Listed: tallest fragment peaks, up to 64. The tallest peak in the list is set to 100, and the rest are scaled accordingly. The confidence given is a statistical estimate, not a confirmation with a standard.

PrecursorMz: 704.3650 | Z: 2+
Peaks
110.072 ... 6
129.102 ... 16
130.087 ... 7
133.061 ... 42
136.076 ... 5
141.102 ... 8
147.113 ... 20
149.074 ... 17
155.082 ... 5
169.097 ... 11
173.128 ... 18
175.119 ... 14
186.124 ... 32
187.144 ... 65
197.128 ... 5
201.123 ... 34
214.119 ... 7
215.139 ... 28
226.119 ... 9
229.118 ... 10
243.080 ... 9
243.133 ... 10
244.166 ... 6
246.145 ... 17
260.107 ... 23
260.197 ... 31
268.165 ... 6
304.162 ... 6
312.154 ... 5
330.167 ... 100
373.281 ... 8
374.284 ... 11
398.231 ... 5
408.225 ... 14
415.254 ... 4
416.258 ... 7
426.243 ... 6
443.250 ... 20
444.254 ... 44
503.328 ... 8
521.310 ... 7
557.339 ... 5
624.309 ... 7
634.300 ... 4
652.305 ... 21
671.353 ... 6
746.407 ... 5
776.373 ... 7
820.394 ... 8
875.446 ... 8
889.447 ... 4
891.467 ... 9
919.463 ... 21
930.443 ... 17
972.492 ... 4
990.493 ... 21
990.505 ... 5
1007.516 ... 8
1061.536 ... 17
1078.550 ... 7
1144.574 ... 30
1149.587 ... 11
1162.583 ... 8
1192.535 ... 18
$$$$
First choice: TLGENHPAVAATLN
Posterior probability: 0.99
Alternatives: n/a
Monoisotopic mass: 1406.7154 Da
Bonds covered: 8 of 13
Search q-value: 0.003
Precursor neutral mass: 1406.715 Da
Peptide ends: one end was not made by the enzyme
Residues whose order the peaks leave open: T1-L2, G3-H6, P7-A8
Labelled peaks: [(330.167, "y3-NH3"), (187.144, "a2"), (133.061, "y1"), (1144.574, "b12-H2O"), (215.139, "b2"), (652.305, "b6"), (919.463, "b9"), (246.145, "y2"), (1061.536, "b11"), (169.097, "internal-PA"), (229.118, "y2-NH3"), (891.467, "a9"), (1162.583, "b12"), (141.102, "internal-PA-CO"), (820.394, "b8"), (624.309, "a6"), (268.165, "internal-PAV"), (244.166, "a3"), (110.072, "immonium H"), (197.128, "b2-H2O"), (990.505, "b10"), (972.492, "b10-H2O"), (634.300, "b6-H2O")]

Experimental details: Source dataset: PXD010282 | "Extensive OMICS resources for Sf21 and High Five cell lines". Species in the dataset: Spodoptera frugiperda and Trichoplusia ni. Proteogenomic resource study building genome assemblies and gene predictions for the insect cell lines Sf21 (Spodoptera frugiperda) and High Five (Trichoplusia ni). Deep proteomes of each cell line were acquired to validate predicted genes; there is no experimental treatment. Sample details: strain: Sf21; material: cells; extract: tryptic peptides, high pH reversed-phase prefractionated; method: MaxQuant Andromeda peak list, HCD FTMS. Cleaved with trypsin. Where isotope peaks gave a fragment's charge, it was converted to its singly charged m/z.